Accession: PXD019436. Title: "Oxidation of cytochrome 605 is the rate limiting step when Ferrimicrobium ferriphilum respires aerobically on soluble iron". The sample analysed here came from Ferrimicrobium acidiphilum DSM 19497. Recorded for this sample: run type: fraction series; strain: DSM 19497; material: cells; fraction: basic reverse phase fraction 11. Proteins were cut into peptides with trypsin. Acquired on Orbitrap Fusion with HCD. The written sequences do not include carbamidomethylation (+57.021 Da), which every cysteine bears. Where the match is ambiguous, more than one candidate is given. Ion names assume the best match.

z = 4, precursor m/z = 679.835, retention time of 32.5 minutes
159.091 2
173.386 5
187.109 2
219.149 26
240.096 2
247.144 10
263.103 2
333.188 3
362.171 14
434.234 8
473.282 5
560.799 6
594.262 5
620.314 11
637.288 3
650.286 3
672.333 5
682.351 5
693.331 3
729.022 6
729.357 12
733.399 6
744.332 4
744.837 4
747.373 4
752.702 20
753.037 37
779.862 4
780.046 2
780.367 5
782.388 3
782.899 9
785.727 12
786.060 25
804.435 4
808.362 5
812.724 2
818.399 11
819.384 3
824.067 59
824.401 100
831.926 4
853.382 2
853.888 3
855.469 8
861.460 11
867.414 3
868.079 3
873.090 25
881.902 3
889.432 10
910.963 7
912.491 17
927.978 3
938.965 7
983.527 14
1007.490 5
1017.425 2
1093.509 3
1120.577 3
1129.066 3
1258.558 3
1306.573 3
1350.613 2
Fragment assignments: W immonium 159.091, a(2) 219.149, b(2) 247.144, int(FD) 263.103, b(3) 362.171, y(5) 473.282, y(12) 2+ 560.799, y(14) 2+ 682.351, y(22) 3+ 729.022, y(22) 3+ M+1 729.357, y(23) 3+ 752.702, y(23) 3+ M+1 753.037, y(16) 2+ 782.388, y(24) 3+ 785.727, y(24) 3+ M+1 786.060, y(25) 3+ 824.067, y(25) 3+ M+1 824.401, y(17) 2+ 831.926, y(9) 855.469, b(16) 2+ 867.414, y(26) 3+ 873.090, y(18) 2+ 889.432, y(10) 912.491, y(19) 2+ 938.965, y(11) 983.527, y(20) 2+ 1007.490, y(12) 1120.577
Ranked matches:
- VFDVAGNHVDVAEGWHAGPGIDAAGVR | 0.99
Formula: C120H178N36O37
Calculated mass: 2715.3154 Da
Intensity explained: 73%
Cleavages seen: 16 of 26
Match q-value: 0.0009
Species: Ferrimicrobium acidiphilum
Precursor neutral mass: 2715.311 Da
Stretches of unproven order: G6-N7, A12-E13, G14-W15, P19-D22, A23-R27